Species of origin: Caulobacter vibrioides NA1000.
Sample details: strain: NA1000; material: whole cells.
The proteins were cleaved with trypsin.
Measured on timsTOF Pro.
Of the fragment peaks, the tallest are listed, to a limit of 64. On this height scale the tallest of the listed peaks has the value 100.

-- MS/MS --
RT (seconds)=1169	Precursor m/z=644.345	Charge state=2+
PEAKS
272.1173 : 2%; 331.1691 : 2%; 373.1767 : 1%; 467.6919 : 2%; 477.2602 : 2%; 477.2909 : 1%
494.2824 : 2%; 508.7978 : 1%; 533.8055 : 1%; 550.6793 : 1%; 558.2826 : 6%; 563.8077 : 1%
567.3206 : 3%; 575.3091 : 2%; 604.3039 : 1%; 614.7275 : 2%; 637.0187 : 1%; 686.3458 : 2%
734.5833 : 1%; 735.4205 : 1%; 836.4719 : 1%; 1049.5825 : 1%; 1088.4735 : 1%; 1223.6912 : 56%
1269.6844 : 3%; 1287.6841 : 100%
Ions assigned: 575.3091 [y4], 558.2826 [y4-NH3], 686.3458 [y5-NH3], 567.3206 [b6-H2O], 1287.6841 [prec]
Top candidate: AAEVTLQPM[Oxidation]RR
Confidence: 60%
Other possibilities: n/a
Neutral mass: 1286.675 Da